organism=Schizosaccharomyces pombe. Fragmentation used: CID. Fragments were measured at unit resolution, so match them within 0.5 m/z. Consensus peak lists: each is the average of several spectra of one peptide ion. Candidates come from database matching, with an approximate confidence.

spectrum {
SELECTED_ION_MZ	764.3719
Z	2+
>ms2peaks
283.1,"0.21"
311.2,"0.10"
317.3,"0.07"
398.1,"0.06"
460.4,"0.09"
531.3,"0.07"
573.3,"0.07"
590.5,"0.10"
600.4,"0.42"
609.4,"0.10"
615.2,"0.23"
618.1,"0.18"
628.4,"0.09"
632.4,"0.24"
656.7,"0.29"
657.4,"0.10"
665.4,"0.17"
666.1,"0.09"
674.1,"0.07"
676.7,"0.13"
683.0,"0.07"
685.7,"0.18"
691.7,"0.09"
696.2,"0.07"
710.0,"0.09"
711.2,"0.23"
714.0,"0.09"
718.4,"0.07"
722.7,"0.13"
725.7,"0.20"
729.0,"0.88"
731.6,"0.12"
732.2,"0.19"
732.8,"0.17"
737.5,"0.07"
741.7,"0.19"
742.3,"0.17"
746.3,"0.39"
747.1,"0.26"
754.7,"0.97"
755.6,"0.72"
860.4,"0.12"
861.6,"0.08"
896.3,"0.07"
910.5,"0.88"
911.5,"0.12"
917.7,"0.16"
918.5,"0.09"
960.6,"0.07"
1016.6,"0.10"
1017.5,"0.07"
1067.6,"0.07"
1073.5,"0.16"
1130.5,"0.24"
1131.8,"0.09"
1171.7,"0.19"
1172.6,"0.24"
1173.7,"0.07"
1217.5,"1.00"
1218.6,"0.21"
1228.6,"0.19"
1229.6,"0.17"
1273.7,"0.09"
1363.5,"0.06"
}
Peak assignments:
y3 +GLK 317.3
y5 +TI 531.3
y6 +T 632.4
y8 +YD 910.5
y9 +Y 1073.5
y10 +G 1130.5
y11 +S 1217.5
y11²⁺ 609.4
y12²⁺ +F 683.0
b2 +YF 311.2
b3 +S 398.1
b5 +GY 618.1
b7 +YD 896.3
y6-NH3 615.2
b12-H2O 1363.5
a2 283.1
y11-H2O²⁺ or b5-H2O 600.4
y8 isotope 911.5
y11 isotope 1218.6
Proposed sequence: YFSGYYDTTIGLK
How sure: 0.99
Alternative assignments: none in contention
Modifications: none; Elemental formula: C73H102N14O22; Intensity explained: 35%; Bond coverage: 8 of 12; Source protein: Enolase-phosphatase E1 (utr4, Q9P6Q2); Organism: Schizosaccharomyces pombe; Stretches of unproven order: Y6-D7, T9-I10, G11-K13